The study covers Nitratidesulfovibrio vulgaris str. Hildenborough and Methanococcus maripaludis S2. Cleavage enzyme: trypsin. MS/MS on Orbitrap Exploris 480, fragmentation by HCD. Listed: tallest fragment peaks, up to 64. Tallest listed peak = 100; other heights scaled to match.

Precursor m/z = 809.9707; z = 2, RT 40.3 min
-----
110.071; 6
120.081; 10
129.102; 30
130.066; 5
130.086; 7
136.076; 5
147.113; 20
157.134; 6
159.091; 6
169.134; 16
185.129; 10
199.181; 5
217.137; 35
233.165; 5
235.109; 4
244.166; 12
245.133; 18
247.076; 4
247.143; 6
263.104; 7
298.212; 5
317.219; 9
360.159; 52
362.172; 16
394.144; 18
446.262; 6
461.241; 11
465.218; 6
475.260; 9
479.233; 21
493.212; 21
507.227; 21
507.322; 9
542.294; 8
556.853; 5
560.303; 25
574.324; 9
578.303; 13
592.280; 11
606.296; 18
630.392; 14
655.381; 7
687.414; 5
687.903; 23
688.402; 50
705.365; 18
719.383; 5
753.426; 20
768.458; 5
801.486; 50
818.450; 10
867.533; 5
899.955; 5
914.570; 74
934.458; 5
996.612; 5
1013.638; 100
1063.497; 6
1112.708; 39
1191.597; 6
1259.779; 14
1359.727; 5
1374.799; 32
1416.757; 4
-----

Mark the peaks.
y1+ +K 147.113
y3+ +GI 317.219
y4+ +E 446.262
y5+ +N 560.303
y6+ +K 688.402
y7+ +L 801.486
y8+ +L 914.570
y9+ +V 1013.638
y9++ 507.322
y10+ +V 1112.708
y10++ 556.853
y11+ +F 1259.779
y11++ 630.392
y12+ +D 1374.799
y12++ 687.903
y13++ +M 753.426
b2+ +IM 245.133
b3+ +D 360.159
b4+ +F 507.227
b5+ +V 606.296
b6+ +V 705.365
b7+ +L 818.450
b12+ 1359.727
y1-H2O+ 129.102
y1-NH3+ 130.086
y5-H2O+ 542.294
y9-NH3+ 996.612
a2+ 217.137
a4+ 479.233
a5+ 578.303
internal-DF-CO 235.109
internal-MD 247.076
internal-FV 247.143
internal-DF 263.104
internal-DFV 362.172
internal-MDF 394.144
internal-DFVV 461.241
internal-MDFV 493.212
imm F 120.081

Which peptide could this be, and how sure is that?
IMDFVVLLKNEGIK
Confidence: near certain, 99%
Lower-ranked matches: none